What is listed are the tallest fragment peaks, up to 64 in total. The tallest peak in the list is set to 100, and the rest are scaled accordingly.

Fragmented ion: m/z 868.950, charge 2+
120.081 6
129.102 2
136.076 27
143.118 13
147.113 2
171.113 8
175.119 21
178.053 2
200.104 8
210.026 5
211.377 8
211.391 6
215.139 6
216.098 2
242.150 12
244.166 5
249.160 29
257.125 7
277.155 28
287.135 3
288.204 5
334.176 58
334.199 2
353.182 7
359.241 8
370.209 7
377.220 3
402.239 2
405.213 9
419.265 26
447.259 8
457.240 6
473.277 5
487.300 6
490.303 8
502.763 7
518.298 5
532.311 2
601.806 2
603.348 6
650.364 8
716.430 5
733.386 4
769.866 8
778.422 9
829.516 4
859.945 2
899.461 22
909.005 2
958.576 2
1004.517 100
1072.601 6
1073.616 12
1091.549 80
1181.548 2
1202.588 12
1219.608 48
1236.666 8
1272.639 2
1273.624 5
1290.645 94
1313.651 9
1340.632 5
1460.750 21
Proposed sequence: YLGIAQSPEQYQAIR (almost certain)
Modifications: none
Molecular formula: C78H121N21O24
From protein: gluconokinase (slr0207, Q55779)
Residues: 193-207
Residues the ladder does not order: Y1-L2, P8-E9
Annotation: {"y8": 1004.517, "y11": 1290.645, "y9": 1091.549, "b3": 334.176, "y10": 1219.608, "a2": 249.160, "b2": 277.155, "immonium Y": 136.076, "a4": 419.265, "y1": 175.119, "y13": 1460.750, "internal LG-CO": 143.118, "y10-NH3": 1202.588, "internal GIA": 242.150, "y6": 778.422, "y3": 359.241, "internal LG": 171.113, "internal AQ": 200.104, "a5": 490.303, "y5": 650.364, "b4": 447.259, "y8++": 502.763, "internal GIAQ": 370.209, "y4": 487.300, "y2": 288.204, "b5": 518.298, "y11-NH3": 1273.624, "b7": 733.386, "internal AQS": 287.135, "internal QS": 216.098, "p-H2O++": 859.945, "y11-H2O": 1272.639}

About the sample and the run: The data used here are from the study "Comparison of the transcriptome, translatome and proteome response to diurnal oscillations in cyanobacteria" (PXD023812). The origin of the sample is Synechocystis sp. PCC 6803 substr. GT-I. Sample conditions: strain: PCC 6803 substrain GT-I; material: cells; medium: BG-11; setting: turbidostat photobioreactor, artificial day-night light regime, 7% CO2. The digestion used trypsin. Data were collected with HCD fragmentation on Q Exactive HF.